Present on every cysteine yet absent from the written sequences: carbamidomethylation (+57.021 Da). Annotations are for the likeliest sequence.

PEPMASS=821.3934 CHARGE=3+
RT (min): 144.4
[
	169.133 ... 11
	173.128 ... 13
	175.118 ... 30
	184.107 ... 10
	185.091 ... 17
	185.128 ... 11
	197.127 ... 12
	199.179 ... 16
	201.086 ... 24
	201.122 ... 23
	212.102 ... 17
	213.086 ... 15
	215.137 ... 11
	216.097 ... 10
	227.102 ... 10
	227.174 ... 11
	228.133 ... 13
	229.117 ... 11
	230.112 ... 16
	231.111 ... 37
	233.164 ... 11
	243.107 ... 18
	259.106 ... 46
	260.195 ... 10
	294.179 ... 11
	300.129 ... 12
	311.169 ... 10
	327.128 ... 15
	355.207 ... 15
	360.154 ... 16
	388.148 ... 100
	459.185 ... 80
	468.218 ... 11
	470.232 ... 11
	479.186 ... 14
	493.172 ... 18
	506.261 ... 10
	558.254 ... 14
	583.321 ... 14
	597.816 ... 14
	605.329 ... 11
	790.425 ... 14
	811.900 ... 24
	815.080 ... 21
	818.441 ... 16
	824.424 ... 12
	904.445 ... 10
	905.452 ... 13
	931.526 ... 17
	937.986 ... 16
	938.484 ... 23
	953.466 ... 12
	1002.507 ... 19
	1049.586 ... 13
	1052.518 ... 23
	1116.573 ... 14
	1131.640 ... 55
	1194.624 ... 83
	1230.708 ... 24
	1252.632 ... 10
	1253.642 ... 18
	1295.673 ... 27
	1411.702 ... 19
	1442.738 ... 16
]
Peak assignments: 199.18 is int(LL-CO), 201.09 is int(EA), 201.12 is y2-NH3, 227.17 is int(LL), 229.12 is int(LD), 231.11 is a2, 243.11 is int(NQ), 259.11 is b2, 300.13 is int(GNQ), 355.21 is y3, 360.15 is a3, 388.15 is b3, 459.19 is b4, 470.23 is y4, 558.25 is b5, 583.32 is y5, 597.82 is y10²⁺, 1002.51 is y17²⁺, 1194.62 is y10, 1295.67 is y11, 1442.74 is y12
Leading candidate: (-17.03)-QFEAVYGNQFTPCQLLLDHAK
Assignment confidence: probable, 90%
Modified residues: cyclisation to pyroglutamate on the N-terminus
Elemental formula: C112H164N28O33S
Calculated mass: 2461.1736 Da
Share of listed intensity explained: 47%
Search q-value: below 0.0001
Taxon: Sparus aurata
Measured neutral mass: 2461.158 Da

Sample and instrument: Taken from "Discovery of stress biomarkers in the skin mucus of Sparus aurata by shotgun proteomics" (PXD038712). Derived from Sparus aurata. The sample: material: skin mucus; treatment: hypoxia. The protease here was trypsin. Spectra were acquired on Q Exactive.